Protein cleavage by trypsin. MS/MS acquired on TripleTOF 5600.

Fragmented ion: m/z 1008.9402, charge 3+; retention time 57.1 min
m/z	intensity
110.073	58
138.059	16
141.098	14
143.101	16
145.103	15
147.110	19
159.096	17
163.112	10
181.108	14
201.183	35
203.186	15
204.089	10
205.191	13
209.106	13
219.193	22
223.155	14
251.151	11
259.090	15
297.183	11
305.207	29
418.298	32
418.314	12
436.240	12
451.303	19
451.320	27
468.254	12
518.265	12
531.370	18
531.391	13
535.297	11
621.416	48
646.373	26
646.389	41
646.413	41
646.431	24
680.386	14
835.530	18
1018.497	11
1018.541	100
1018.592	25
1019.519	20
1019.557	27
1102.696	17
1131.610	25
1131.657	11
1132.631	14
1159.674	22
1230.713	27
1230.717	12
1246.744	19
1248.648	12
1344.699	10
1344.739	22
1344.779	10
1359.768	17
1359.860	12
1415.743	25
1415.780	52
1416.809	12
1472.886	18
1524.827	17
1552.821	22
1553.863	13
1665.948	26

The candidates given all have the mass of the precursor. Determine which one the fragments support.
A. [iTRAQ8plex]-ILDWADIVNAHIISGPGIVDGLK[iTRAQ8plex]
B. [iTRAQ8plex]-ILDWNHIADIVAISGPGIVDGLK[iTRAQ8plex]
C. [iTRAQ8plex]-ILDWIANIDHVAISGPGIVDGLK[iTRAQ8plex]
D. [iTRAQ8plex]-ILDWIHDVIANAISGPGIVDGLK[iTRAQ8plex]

A

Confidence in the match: 99%
Peaks accounted for: 451.32 -> y1, 621.42 -> y3, 835.53 -> y5, 1102.70 -> y8, 1246.74 -> y10, 1472.89 -> y12, 418.30 -> b1, 531.39 -> b2, 646.41 -> b3, 1018.54 -> b6, 1131.66 -> b7, 1230.71 -> b8, 1344.74 -> b9, 1415.78 -> b10, 1552.82 -> b11, 1665.95 -> b12, 181.11 -> internal-AH-CO, 209.11 -> internal-AH, 223.16 -> internal-HI-CO, 251.15 -> internal-HI, 110.07 -> immonium H, 159.10 -> immonium W